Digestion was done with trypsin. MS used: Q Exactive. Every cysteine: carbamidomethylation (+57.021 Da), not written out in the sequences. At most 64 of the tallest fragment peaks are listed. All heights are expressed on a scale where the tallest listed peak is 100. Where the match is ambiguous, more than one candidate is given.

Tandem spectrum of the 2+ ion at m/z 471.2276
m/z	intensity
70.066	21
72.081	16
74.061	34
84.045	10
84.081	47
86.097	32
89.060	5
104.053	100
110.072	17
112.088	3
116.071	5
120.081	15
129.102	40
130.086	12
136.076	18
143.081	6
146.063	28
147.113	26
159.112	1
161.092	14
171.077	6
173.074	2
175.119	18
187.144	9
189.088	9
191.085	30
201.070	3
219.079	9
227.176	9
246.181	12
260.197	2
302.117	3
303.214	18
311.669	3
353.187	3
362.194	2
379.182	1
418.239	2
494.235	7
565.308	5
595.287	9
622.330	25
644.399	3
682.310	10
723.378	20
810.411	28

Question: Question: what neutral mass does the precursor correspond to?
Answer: M = (m/z − 1.00728) × 2 = 940.441 Da.

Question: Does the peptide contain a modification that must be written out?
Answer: No modifications to list.

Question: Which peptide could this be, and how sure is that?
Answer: MSTGFDRK
Conf.: 99%

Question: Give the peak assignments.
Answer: 74.061 is imm(T), 84.081 is imm(K-NH3), 104.053 is imm(M), 112.088 is imm(R-NH3), 120.081 is imm(F), 129.102 is y1-H2O, 130.086 is y1-NH3, 147.113 is y1, 161.092 is ST-CO internal, 171.077 is ST-H2O internal, 189.088 is ST internal, 191.085 is a2, 201.070 is b2-H2O, 219.079 is b2, 302.117 is b3-H2O, 303.214 is y2, 311.669 is y5 2+, 353.187 is y6-H2O 2+, 362.194 is y6 2+, 418.239 is y3, 565.308 is y4, 622.330 is y5, 723.378 is y6, 810.411 is y7

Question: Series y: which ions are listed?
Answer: y1, y2, y3, y4, y5, y6 and y7.

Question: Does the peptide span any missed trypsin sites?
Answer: Cleavage did not occur after R7; the total is 1.

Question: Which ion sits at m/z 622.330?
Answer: The ion y5 accounts for m/z 622.330: the last 5 residues (GFDRK), charge 1+.